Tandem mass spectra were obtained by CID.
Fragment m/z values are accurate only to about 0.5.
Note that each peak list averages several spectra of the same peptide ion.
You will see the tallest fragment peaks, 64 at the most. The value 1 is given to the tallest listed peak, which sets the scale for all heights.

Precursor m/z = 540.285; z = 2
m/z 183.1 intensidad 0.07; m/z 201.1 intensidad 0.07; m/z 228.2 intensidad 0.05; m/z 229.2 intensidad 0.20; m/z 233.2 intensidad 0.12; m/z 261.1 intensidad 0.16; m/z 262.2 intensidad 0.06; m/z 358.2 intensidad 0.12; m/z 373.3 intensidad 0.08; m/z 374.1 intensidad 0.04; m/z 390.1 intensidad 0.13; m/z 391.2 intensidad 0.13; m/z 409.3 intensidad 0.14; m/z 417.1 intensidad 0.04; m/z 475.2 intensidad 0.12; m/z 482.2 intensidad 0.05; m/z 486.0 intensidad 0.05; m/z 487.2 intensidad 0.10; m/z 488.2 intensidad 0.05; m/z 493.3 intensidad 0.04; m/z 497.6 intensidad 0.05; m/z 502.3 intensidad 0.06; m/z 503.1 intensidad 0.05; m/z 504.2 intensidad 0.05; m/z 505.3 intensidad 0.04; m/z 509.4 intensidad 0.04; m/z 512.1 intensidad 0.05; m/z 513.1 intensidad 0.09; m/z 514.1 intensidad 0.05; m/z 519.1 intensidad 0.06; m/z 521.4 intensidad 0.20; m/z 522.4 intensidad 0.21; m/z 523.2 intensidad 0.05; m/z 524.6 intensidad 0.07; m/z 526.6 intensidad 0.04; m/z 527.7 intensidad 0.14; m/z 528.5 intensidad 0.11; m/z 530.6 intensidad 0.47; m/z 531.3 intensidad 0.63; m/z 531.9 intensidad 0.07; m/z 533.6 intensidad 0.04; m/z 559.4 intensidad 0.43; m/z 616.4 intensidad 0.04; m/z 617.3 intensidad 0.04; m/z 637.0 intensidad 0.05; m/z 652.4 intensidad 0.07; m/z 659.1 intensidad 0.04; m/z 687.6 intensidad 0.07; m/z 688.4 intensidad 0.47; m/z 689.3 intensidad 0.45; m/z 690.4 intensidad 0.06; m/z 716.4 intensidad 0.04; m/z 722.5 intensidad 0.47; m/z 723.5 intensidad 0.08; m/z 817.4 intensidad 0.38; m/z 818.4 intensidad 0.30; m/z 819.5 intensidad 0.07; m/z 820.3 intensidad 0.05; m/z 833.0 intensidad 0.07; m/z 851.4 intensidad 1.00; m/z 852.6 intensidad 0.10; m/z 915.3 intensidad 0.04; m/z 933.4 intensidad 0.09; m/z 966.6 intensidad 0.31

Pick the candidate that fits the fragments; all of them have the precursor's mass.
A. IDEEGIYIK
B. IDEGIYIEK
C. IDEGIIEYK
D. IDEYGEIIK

(D)
The matched b and y ions number 8 for A, 7 for B, 7 for C and 11 for D.

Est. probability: 0.99
Annotated peaks:
  373.3 y3
  502.3 y4
  559.4 y5
  722.5 y6
  851.4 y7
  966.6 y8
  229.2 b2
  358.2 b3
  521.4 b4
  933.4 b8
  201.1 a2
  493.3 a4
  531.3 precursor-H2O 2+
  723.5 y6 isotope
  852.6 y7 isotope